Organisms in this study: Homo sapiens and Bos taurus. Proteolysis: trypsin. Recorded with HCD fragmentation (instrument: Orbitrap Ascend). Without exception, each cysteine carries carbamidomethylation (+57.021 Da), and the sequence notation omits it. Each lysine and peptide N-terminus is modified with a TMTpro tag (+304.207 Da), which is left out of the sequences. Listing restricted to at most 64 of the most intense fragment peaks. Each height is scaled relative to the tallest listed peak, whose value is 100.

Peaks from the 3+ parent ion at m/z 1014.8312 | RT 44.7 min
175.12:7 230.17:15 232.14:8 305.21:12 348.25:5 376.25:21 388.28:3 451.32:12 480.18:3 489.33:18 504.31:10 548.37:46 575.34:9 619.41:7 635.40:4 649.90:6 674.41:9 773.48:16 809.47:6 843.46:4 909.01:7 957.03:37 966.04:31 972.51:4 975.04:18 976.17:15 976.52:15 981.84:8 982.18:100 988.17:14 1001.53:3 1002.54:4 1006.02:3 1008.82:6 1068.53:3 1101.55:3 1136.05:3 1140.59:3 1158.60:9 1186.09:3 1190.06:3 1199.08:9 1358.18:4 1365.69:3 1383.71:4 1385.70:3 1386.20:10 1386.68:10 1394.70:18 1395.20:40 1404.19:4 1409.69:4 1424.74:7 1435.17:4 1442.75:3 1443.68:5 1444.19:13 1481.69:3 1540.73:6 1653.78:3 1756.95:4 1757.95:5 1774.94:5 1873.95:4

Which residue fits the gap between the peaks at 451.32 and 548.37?
The spacing comes out at 97.05. That corresponds to proline (P), residue mass 97.05.

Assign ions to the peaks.
ion	m/z
y1	451.32
y2	548.37
y3	635.40
y5	809.47
y7++	649.90
y10++	843.46
y12++	972.51
y14++	1101.55
b1	376.25
b2	504.31
b3	575.34
b4	674.41
y15-H3PO4++	1136.05
b7-H3PO4	1001.53
b14-H3PO4++	1068.53
b17-H3PO4++	1199.08
a1	348.25
precursor-H3PO4+++	982.18
precursor-H2O+++	1008.82
cleaved tag	305.21

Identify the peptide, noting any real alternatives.
AQAVS[Phospho]EEEEEEEGKSSSPK - almost certain, 99%

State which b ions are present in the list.
b1, b2, b3 and b4.

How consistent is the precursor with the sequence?
The m/z calculates to 1014.8373, so the error is -6.0 ppm.